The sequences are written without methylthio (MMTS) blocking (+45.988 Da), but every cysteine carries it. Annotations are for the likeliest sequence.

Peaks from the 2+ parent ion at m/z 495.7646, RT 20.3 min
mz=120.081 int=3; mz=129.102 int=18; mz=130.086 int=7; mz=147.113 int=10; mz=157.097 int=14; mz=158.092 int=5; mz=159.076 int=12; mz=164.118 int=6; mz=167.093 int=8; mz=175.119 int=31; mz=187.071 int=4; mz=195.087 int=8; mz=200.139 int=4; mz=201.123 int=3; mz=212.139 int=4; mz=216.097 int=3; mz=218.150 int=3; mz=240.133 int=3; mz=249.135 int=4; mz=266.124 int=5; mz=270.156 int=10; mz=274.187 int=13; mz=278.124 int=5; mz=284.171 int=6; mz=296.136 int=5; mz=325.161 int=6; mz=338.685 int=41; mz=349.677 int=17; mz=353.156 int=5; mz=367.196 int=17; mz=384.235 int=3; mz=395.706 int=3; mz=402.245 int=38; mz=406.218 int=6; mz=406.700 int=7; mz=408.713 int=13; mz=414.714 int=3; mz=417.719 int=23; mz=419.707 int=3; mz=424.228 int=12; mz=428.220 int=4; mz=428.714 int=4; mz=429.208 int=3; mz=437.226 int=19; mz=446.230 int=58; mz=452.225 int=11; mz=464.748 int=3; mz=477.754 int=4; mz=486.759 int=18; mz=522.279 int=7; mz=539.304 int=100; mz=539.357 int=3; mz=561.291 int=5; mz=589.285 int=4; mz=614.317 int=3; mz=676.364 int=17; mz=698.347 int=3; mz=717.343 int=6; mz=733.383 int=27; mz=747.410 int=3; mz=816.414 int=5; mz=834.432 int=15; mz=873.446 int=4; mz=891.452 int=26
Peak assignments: 129.102 a2 | 157.097 b2 | 158.092 y1-NH3 | 159.076 GT internal | 167.093 GH-CO internal | 175.119 y1 | 195.087 GH internal | 216.097 GTG internal | 240.133 b3-H2O | 266.124 HQ internal | 270.156 y4^2 | 274.187 y2 | 278.124 TGH-H2O internal | 296.136 TGH internal | 338.685 y5^2 | 353.156 GTGH internal | 367.196 y6^2 | 384.235 y3-H2O | 402.245 y3 | 408.713 b8^2 | 417.719 y7^2 | 424.228 a5 | 437.226 y8-H2O^2 | 446.230 y8^2 | 452.225 b5 | 486.759 precursor-H2O^2 | 522.279 y4-NH3 | 539.304 y4 | 561.291 a6 | 589.285 b6 | 676.364 y5 | 717.343 b7 | 733.383 y6 | 816.414 b8 | 834.432 y7 | 873.446 y8-H2O | 891.452 y8
Likeliest peptide: VGTGHHQVR (0.99)
Elemental formula: C41H67N17O12
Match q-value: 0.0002
Protein: WD repeat-containing protein 74 (AXG93_1842s1160, A0A176WGD3)
Taxon: Marchantia polymorpha
Observed mass: 989.515 Da
Peptide ends: one end was not made by the enzyme
Order not fixed by the main ion series: none

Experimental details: Biological source: Marchantia polymorpha. enzyme=trypsin. The peptide ions were fragmented by HCD; the mass spectrometer was Orbitrap Exploris 480.